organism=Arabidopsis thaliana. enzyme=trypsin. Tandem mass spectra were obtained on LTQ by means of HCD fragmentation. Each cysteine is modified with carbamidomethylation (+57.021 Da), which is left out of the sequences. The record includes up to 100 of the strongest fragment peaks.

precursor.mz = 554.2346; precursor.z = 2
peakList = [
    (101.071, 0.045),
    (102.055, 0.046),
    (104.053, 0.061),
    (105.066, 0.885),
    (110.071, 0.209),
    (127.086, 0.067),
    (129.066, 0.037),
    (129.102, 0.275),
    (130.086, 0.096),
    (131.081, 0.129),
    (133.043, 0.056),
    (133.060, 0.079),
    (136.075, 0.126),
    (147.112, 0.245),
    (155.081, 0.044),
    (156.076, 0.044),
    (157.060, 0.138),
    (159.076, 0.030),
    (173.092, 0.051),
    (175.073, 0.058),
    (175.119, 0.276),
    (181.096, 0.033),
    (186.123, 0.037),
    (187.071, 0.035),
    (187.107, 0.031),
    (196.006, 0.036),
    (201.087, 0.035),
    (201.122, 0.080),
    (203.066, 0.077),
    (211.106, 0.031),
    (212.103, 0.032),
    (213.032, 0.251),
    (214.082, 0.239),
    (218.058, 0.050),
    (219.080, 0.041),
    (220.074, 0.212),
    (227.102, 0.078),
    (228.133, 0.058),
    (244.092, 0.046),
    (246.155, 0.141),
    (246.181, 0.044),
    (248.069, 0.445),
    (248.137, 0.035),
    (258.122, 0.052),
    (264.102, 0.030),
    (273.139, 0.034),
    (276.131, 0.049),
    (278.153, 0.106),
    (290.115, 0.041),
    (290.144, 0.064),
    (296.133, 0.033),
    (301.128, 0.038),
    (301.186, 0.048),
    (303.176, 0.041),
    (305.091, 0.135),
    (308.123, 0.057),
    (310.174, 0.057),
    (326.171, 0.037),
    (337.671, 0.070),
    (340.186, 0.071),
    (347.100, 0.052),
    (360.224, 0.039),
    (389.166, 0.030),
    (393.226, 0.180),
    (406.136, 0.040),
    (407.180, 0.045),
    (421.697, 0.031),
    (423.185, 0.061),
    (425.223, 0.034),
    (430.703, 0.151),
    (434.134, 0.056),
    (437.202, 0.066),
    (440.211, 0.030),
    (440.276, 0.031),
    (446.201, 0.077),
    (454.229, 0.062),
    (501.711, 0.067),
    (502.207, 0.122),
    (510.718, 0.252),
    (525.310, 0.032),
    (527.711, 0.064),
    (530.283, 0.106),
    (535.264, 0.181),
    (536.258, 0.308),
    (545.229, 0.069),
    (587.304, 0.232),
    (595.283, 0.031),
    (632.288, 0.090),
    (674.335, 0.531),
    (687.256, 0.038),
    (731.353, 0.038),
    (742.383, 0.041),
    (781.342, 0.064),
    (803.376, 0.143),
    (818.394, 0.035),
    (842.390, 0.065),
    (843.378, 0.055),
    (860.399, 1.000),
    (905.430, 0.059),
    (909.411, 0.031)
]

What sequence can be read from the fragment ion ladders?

The precursor sits at m/z 554.2346 with charge 2+, so the neutral mass is 1106.455 Da.

y series, read from the C-terminus, starting from water plus a proton (19.018):
y1 175.119: +156.101 = R
y2 246.155: +71.036 = A
y3 393.226: +147.071 = F
y4 530.283: +137.057 = H
y5 587.304: +57.021 = G
y6 674.335: +87.031 = S
y7 803.376: +129.041 = E
y8 860.399: +57.023 = G
Step from the final y ion to the whole peptide (MH+): 247.06 = possibly C(+57.02) + S

The b ladder begins at 1.007 (a proton) and is read from the N-terminus:
b2 248.069: +247.062 = possibly C(+57.02) + S
b3 305.091: +57.022 = G
b4 434.134: +129.043 = E

Together the steps give [247.062 Da]GESGHFAR, with each open stretch written as its mass.

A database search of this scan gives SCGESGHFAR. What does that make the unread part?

SC[+57.0215] accounts for the 247.062 gap (calc. 247.063).
The whole peptide comes to 1106.456 Da, against 1106.455 measured.

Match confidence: secure
Fragment ions:
102.06  immonium E
110.07  immonium H
133.04  immonium C(cam)
159.08  internal-GE-CO
175.12  y1
187.07  internal-GE
218.06  internal-CG
220.07  a2
246.16  y2
248.07  b2
305.09  b3
337.67  y6^2
347.10  internal-CGE
393.23  y3
406.14  a4
421.70  y8-H2O^2
430.70  y8^2
434.13  b4
501.71  y9-H2O^2
502.21  y9-NH3^2
510.72  y9^2
530.28  y4
545.23  precursor-H2O^2
587.30  y5
674.34  y6
803.38  y7
842.39  y8-H2O
843.38  y8-NH3
860.40  y8